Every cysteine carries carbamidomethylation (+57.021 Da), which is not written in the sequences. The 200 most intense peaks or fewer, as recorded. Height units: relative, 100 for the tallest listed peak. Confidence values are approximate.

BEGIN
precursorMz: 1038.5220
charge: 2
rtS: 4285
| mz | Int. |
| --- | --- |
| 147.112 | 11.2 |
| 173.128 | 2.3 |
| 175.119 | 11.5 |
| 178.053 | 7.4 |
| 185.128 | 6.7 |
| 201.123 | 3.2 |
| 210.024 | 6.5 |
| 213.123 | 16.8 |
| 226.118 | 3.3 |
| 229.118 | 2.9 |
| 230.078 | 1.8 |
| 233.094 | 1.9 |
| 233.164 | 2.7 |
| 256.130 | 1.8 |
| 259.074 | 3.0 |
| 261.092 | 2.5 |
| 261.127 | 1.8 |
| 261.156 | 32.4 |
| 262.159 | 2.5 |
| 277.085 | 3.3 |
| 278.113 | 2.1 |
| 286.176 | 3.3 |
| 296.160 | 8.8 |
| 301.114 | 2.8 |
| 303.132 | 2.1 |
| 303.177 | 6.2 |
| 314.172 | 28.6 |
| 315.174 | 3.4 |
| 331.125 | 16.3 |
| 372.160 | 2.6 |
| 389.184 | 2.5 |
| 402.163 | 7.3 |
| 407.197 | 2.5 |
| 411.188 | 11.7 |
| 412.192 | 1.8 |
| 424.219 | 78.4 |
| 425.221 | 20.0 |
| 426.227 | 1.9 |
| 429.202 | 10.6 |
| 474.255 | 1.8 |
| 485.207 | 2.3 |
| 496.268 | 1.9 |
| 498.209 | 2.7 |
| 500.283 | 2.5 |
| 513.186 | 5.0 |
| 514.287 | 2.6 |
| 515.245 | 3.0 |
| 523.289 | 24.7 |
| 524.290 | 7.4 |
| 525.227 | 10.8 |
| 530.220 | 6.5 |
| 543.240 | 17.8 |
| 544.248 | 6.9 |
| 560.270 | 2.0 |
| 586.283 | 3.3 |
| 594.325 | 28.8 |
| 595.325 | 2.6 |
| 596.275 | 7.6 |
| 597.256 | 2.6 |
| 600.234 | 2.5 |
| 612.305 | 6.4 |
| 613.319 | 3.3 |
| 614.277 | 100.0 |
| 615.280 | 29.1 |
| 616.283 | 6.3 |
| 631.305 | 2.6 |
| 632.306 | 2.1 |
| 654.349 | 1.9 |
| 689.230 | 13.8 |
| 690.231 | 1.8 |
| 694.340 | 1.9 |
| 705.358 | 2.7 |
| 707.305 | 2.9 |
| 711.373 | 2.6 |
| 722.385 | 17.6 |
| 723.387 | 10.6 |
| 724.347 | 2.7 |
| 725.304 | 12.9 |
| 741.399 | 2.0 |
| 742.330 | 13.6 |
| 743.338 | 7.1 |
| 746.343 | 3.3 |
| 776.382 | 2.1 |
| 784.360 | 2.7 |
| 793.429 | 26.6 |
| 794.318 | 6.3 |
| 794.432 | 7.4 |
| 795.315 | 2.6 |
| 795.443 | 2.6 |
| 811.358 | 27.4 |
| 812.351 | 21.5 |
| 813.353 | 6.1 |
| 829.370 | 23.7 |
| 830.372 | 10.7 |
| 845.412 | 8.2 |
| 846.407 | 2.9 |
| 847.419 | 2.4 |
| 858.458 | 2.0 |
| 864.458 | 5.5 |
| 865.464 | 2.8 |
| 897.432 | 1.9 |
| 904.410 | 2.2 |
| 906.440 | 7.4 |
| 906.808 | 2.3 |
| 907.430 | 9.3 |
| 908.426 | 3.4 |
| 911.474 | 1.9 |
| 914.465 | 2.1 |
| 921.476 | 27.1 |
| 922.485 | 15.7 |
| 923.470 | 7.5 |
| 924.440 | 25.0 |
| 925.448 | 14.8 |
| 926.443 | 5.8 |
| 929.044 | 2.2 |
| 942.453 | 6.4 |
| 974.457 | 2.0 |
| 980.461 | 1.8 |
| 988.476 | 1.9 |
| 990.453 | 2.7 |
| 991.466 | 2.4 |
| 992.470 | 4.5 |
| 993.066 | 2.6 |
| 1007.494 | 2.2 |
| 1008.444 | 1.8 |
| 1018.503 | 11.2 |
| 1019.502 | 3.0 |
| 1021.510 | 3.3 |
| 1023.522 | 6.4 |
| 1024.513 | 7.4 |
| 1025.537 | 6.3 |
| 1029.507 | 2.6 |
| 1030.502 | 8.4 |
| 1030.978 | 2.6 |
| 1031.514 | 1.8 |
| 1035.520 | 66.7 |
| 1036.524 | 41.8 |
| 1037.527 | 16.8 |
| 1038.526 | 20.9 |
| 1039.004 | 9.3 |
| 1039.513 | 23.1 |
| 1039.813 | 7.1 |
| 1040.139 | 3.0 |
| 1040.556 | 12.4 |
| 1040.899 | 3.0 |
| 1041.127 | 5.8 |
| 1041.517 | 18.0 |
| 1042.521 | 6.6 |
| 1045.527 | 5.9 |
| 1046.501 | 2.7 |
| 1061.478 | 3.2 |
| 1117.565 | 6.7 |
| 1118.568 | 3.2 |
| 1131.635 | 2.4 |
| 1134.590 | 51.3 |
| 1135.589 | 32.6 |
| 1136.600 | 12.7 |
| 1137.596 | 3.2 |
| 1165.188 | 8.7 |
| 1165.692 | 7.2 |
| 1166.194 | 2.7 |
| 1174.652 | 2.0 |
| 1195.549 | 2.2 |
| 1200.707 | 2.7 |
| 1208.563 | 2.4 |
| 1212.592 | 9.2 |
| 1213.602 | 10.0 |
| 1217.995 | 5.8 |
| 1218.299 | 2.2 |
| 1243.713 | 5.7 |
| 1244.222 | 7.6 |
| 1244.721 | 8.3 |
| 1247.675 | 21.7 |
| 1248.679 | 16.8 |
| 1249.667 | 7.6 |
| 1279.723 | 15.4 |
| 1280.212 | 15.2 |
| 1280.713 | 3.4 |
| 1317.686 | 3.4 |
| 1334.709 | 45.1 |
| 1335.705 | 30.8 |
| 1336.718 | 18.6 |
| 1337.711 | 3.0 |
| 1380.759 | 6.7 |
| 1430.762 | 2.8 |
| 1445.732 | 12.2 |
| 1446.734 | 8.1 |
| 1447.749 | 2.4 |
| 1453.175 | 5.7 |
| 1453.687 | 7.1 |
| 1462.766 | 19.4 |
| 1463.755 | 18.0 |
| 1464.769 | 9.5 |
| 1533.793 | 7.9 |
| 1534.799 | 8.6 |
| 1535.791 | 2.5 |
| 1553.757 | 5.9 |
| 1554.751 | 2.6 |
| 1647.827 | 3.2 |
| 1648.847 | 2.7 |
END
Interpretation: (+27.99)-ALTDNAQSLVNGAAQAVYNK
P(correct): 0.75
Alternatives: ALT(+27.99)DNAQSLVNGAAQAVYNK, probability 0.10
Protein match: C-phycocyanin alpha subunit (cpcA, Q54715)
Organism: Synechocystis sp.
Neutral mass: 2075.029 Da
Labelled peaks, assuming the first: b6 (614.277) | y3 (424.219) | y10 (1035.520) | y11 (1134.590) | y13 (1334.709) | y10 isotope (1036.524) | y11 isotope (1135.589) | y2 (261.156) | y13 isotope (1335.705) | b6 isotope (615.280) | y5 (594.325) | b3 (314.172) | b8-H2O (811.358) | y9 (921.476) | y7 (793.429) | b9-H2O (924.440) | y4 (523.289) | b8 (829.370) | y12 (1247.675) | b8-NH3 (812.351) | prec 2+ (1038.526) | y3 isotope (425.221) | y14 (1462.766) | y13 2nd isotope (1336.718) | b10 (1041.517) | b5 (543.240) | y6 (722.385) | y12 isotope (1248.679) | b2 (213.123) | y10 2nd isotope (1037.527) | internal TDN (331.125) | y9 isotope (922.485) | b9-H2O isotope (925.448) | b7 (742.330) | b7-NH3 (725.304) | y11 2nd isotope (1136.600) | y14-NH3 (1445.732) | b4-H2O (411.188) | y1 (147.112) | y10-NH3 (1018.503) | b5-H2O (525.227) | b8 isotope (830.372) | b4 (429.202) | y6 isotope (723.387) | b12 isotope (1213.602) | b12 (1212.592) | b3-H2O (296.160) | y15 isotope (1534.799) | y14-NH3 isotope (1446.734) | y15 (1533.793) | b6-H2O (596.275) | y18-H2O 2+ (923.470) | y7 isotope (794.432) | y4 isotope (524.290) | internal TDNA (402.163) | b7 isotope (743.338) | b5 isotope (544.248) | a2 (185.128) | y11-NH3 (1117.565) | b10 isotope (1042.521) | b10-H2O (1023.522) | b9 (942.453) | b6 2nd isotope (616.283) | b8-NH3 isotope (813.353) | b16 (1553.757) | b9-H2O 2nd isotope (926.443) | y8 (864.458) | b3 isotope (315.174) | y13-NH3 (1317.686) | a6 (586.283) | a3 (286.176) | y11 3rd isotope (1137.596) | y16 (1647.827) | internal SL (201.123) | y11-NH3 isotope (1118.568) | y10-NH3 isotope (1019.502) | a5 (515.245) | y13 3rd isotope (1337.711) | y8 isotope (865.464) | internal DNA (301.114) | y6-NH3 (705.358) | b16 isotope (1554.751) | prec-H2O 2+ (1029.507) | b6-NH3 (597.256) | y5 isotope (595.325) | y15 2nd isotope (1535.791) | y2 isotope (262.159) | y3-NH3 (407.197) | y14-NH3 2nd isotope (1447.749) | internal SL-CO (173.128) | b12-NH3 (1195.549) | internal YN (278.113) | y3 2nd isotope (426.227) | internal DN (230.078) | b4-H2O isotope (412.192)

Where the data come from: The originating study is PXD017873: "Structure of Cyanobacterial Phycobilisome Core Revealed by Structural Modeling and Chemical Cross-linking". Sample from Synechocystis sp. PCC 6803 substr. GT-S. Sample conditions: treatment: BS3 chemical cross-linking. The peptides come from proteins digested with trypsin. Acquisition was done on Q Exactive HF.